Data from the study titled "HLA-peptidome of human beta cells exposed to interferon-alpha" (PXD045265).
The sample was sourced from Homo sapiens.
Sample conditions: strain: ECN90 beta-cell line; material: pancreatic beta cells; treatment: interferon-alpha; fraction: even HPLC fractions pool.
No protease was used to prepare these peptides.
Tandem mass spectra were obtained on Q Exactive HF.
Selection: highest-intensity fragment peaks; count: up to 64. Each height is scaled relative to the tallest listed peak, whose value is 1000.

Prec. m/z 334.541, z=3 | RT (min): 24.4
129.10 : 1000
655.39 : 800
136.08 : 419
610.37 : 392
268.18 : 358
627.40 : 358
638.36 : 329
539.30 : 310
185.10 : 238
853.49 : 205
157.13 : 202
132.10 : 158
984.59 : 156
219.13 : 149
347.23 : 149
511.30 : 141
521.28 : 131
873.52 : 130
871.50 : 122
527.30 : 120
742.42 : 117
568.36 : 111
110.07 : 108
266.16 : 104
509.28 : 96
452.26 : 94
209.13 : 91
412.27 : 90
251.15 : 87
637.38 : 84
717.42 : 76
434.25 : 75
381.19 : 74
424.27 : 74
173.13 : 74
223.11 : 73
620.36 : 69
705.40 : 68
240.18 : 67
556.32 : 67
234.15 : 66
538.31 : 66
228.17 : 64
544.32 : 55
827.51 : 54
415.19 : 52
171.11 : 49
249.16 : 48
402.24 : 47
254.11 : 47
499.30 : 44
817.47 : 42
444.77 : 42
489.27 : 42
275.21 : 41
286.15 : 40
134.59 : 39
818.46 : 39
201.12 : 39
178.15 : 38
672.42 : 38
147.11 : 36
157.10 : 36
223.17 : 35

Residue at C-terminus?
It is leucine or isoleucine (L/I).

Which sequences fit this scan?
KRPSSVKSL, very high

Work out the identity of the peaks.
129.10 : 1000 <none>
655.39 : 800 <b6>
136.08 : 419 <none>
610.37 : 392 <none>
268.18 : 358 <b2-NH3>
627.40 : 358 <a6>
638.36 : 329 <b6-NH3>
539.30 : 310 <b5-NH3>
185.10 : 238 <none>
853.49 : 205 <b8-NH3>
157.13 : 202 <none>
132.10 : 158 <y1>
984.59 : 156 <none>
219.13 : 149 <y2>
347.23 : 149 <y3>
511.30 : 141 <none>
521.28 : 131 <none>
873.52 : 130 <y8>
871.50 : 122 <none>
527.30 : 120 <none>
742.42 : 117 <none>
568.36 : 111 <none>
110.07 : 108 <none>
266.16 : 104 <none>
509.28 : 96 <none>
452.26 : 94 <b4-NH3>
209.13 : 91 <none>
412.27 : 90 <none>
251.15 : 87 <none>
637.38 : 84 <b6-H2O>
717.42 : 76 <y7>
434.25 : 75 <none>
381.19 : 74 <none>
424.27 : 74 <none>
173.13 : 74 <none>
223.11 : 73 <none>
620.36 : 69 <y6>
705.40 : 68 <none>
240.18 : 67 <none>
556.32 : 67 <b5>
234.15 : 66 <none>
538.31 : 66 <b5-H2O>
228.17 : 64 <none>
544.32 : 55 <none>
827.51 : 54 <none>
415.19 : 52 <none>
171.11 : 49 <none>
249.16 : 48 <none>
402.24 : 47 <internal SSVK>
254.11 : 47 <none>
499.30 : 44 <none>
817.47 : 42 <none>
444.77 : 42 <none>
489.27 : 42 <none>
275.21 : 41 <none>
286.15 : 40 <none>
134.59 : 39 <b2-NH3 2+>
818.46 : 39 <none>
201.12 : 39 <y2-H2O>
178.15 : 38 <none>
672.42 : 38 <none>
147.11 : 36 <none>
157.10 : 36 <none>
223.17 : 35 <none>

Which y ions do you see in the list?
y1, y2, y3, y6, y7 and y8.